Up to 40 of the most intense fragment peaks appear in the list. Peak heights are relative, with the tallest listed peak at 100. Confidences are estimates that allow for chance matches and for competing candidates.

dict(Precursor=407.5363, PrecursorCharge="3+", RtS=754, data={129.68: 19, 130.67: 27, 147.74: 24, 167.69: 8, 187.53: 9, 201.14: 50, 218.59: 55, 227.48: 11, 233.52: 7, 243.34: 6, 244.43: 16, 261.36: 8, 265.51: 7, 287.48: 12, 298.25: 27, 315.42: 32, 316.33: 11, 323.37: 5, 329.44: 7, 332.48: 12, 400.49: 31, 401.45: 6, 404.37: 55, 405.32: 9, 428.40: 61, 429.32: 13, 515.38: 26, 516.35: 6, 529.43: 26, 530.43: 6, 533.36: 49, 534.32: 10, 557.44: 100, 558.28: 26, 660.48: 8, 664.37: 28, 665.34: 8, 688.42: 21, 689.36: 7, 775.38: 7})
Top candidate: SRAIEMEGEAK
How sure: high
Alternative assignments: -
Modifications: none; Matched intensity: 69%; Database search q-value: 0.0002; Source protein: Band 7 protein (Ccel_1382, B8I1D8); Species: Ruminiclostridium cellulolyticum; Neutral mass: 1219.587 Da; Order not fixed by the main ion series: S1-R2, G8-E9, A10-K11
Peak assignments:
y2	218.59
b2	244.43
b3-NH3	298.25
b3	315.42
y3-H2O	329.44
b7-H2O^2 or a4	400.49
y4	404.37
y4 iso1	405.32
b4	428.40
b4 iso1	429.32
y5-H2O	515.38
y5	533.36
y5 iso1	534.32
b5	557.44
b5 iso1	558.28
y6	664.37
y6 iso1	665.34
b6	688.42
b6 iso1	689.36
y7-H2O	775.38

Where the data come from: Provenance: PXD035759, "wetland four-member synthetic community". A four-species synthetic wetland community (cellulolytic fermenter, sulfate reducer, hydrogenotrophic and acetoclastic methanogens) was grown on cellulose for 7 days, with or without daily sulfate addition, to study cross-feeding and the response to sulfate intrusion. The sample: organism: Ruminiclostridium cellulolyticum + Desulfovibrio vulgaris + Methanospirillum hungatei + Methanosaeta concilii; strain: H10 + Hildenborough + JF-1 + GP6; material: cells (quad-culture cell pellet); medium: modified VM medium with 10 g/L cellulose. Enzyme used for proteolysis: trypsin. Spectra were recorded on LTQ Orbitrap Elite using HCD fragmentation. MS2 resolution: low (0.5 m/z tolerance).